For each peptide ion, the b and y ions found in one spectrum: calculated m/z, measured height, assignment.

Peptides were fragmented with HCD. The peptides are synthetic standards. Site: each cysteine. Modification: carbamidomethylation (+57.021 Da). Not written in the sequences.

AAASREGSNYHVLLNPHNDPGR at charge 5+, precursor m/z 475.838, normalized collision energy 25
143.081(67) = b2 | 175.119(5) = y1 | 214.119(3) = b3 | 329.193(100) = y3
348.165(5) = y6 2+ | 382.176(2) = b11 3+ | 396.691(24) = y7 2+ | 415.199(2) = b12 3+
444.220(12) = y4 | 453.712(5) = y8 2+ | 456.909(15) = y12 3+ | 457.252(10) = b5
510.254(9) = y9 2+ | 511.264(3) = y13 3+ | 549.278(6) = y14 3+ | 558.263(38) = y5
566.797(32) = y10 2+ | 578.289(3) = y15 3+ | 597.296(11) = y16 3+ | 616.331(31) = y11 2+
640.310(5) = y17 3+ | 643.316(6) = b7 | 684.860(9) = y12 2+ | 695.322(3) = y6
721.354(18) = y19 3+ | 766.392(2) = y13 2+ | 792.375(7) = y7

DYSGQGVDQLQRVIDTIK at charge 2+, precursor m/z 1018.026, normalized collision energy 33
147.113(97) = y1 | 260.197(55) = y2 | 279.098(41) = b2 | 361.245(99) = y3
476.271(56) = y4 | 551.210(13) = b5 | 674.318(20) = b12 2+ | 878.981(24) = y16 2+
960.513(100) = y17 2+ | 1213.726(23) = y10 | 1328.753(22) = y11 | 1484.843(23) = y13

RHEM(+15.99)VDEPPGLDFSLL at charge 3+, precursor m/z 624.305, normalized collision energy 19
132.102(42) = y1 | 245.186(39) = y2 | 332.218(4) = y3 | 392.674(6) = b6 2+
457.195(13) = b7 2+ | 505.722(12) = b8 2+ | 582.759(11) = b10 2+ | 594.313(3) = y5
639.301(35) = b11 2+ | 669.314(3) = b5 | 696.814(63) = b12 2+ | 770.348(27) = b13 2+
813.865(100) = b14 2+ | 870.406(30) = b15 2+ | 913.383(18) = b7 | 958.524(5) = y9
1010.436(3) = b8

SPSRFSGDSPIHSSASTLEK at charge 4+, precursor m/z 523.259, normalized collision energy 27
147.113(14) = y1 | 185.092(14) = b2 | 276.155(2) = y2 | 288.150(6) = b5 2+
331.666(9) = b6 2+ | 360.177(3) = b7 2+ | 390.544(2) = y11 3+ | 417.691(10) = b8 2+
423.539(15) = b12 3+ | 428.225(3) = b4 | 452.549(5) = b13 3+ | 461.207(4) = b9 2+
480.243(29) = y9 2+ | 509.733(9) = b10 2+ | 575.294(5) = b5 | 585.312(10) = y11 2+
628.828(22) = y12 2+ | 635.982(100) = y18 3+ | 648.356(4) = y6 | 662.326(11) = b6
668.332(59) = y19 3+ | 686.341(7) = y13 2+ | 714.852(9) = y14 2+ | 735.388(9) = y7
758.368(6) = y15 2+ | 822.420(20) = y8 | 834.374(11) = b8 | 851.395(3) = b17 2+
959.479(4) = y9

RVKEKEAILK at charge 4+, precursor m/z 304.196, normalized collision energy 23
147.113(59) = y1 | 187.144(10) = y3 2+ | 256.177(16) = b2 | 260.197(82) = y2
281.168(8) = b7 3+ | 321.208(11) = b5 2+ | 373.281(10) = y3 | 385.730(10) = b6 2+
421.248(100) = b7 2+ | 477.790(34) = b8 2+ | 573.361(8) = y5

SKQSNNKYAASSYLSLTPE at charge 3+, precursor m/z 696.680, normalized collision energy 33
148.060(12) = y1 | 216.134(3) = b2 | 245.113(100) = y2 | 344.193(2) = b3
346.161(3) = y3 | 431.225(1) = b4 | 546.277(1) = y5 | 590.291(1) = b11 2+
633.807(1) = b12 2+ | 659.311(2) = b6 | 715.339(2) = b13 2+ | 771.881(3) = b14 2+
772.386(1) = y14 2+ | 815.397(2) = b15 2+ | 922.463(1) = b17 2+ | 1021.506(2) = b9
1092.543(2) = b10 | 1179.575(1) = b11